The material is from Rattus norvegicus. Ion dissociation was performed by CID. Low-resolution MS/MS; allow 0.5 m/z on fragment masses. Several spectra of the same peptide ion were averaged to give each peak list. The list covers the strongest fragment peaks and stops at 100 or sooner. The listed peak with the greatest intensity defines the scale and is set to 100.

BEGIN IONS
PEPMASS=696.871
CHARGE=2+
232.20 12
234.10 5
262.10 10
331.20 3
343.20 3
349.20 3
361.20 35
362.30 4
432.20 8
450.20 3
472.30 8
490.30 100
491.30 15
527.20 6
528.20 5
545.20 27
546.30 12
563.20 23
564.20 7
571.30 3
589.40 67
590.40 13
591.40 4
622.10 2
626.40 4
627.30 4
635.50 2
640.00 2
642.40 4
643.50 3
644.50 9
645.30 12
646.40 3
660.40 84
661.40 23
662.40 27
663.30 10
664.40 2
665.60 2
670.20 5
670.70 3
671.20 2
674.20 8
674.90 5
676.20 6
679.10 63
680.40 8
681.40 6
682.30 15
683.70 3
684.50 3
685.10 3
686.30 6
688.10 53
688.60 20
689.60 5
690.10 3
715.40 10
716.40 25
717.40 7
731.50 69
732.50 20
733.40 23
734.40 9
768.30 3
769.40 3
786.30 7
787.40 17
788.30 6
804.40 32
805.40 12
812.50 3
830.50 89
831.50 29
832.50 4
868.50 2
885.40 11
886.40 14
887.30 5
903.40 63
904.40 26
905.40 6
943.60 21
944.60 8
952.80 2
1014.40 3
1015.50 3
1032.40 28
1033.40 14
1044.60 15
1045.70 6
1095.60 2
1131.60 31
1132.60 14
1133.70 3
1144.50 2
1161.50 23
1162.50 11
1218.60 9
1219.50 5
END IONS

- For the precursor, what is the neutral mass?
  Neutral mass: 1391.727 Da; formula: (m/z − 1.00728) × 2.

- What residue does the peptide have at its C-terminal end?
  R (arginine).

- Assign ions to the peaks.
  y2 = 262.10; y4 = 450.20; y5 = 563.20; y8 = 903.40; b4 = 490.30; b6 = 715.40; b7 = 830.50; b8 = 943.60; b10 = 1131.60; b11 = 1218.60; y4-18 = 432.20; y8-18 = 885.40; y8-17 = 886.40; b4-18 = 472.30; b7-18 = 812.50; prec-18^2 = 688.10; b4 isotope = 491.30; y5 isotope = 564.20; b7 isotope = 831.50; y8-17 isotope = 887.30; y8 isotope = 904.40; b8 isotope = 944.60; b10 isotope = 1132.60; b11 isotope = 1219.50

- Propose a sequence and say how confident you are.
  VHRPPQDLSTSR 0.95

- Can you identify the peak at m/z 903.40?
  The peak at m/z 903.40 is assigned to y8, which represents the last 8 residues (PQDLSTSR), charge 1+.